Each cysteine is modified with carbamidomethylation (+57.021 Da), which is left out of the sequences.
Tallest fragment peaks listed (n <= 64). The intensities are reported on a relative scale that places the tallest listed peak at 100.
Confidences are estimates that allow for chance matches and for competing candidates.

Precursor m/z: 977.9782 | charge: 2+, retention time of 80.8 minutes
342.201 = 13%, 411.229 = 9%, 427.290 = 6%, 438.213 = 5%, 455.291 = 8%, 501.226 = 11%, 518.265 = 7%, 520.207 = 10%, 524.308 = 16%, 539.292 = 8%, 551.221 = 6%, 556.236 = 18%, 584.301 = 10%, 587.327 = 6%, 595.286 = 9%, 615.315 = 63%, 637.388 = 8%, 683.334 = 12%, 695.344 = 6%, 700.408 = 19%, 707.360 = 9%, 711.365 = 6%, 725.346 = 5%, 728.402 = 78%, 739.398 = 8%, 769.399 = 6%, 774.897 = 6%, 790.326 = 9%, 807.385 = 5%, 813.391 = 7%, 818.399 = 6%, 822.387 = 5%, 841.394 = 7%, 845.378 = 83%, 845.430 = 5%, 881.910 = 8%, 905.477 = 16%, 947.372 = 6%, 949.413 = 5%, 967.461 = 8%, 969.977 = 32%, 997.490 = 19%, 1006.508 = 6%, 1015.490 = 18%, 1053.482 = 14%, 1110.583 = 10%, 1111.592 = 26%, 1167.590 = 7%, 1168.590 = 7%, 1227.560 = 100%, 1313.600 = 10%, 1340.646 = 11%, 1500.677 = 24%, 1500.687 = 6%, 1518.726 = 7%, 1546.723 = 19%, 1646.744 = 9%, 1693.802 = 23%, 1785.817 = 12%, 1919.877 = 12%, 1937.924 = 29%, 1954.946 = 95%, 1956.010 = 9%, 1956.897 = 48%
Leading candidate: IDLICLPDGLPDDQNTR
Posterior probability: 99%
Elemental formula: C82H135N23O30S
Precursor mass error: -2.4 ppm
Backbone bonds with an ion: 8 of 16
Stretches of unproven order: I1-L3, P7-D8, P11-D13, Q14-R17
Fragment matches:
b3: 342.201
a4: 427.290
b4: 455.291
y4: 518.265
a5: 587.327
b5: 615.315
a6: 700.408
b6: 728.402
y14^2+: 807.385
y7: 845.378
b9: 997.490
y9: 1015.490
b10: 1110.583
y11: 1227.560
y12: 1340.646
y13: 1500.677
p: 1954.946

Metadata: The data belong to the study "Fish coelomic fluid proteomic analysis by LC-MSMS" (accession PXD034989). The proteins had been digested by trypsin. Acquired on timsTOF Pro.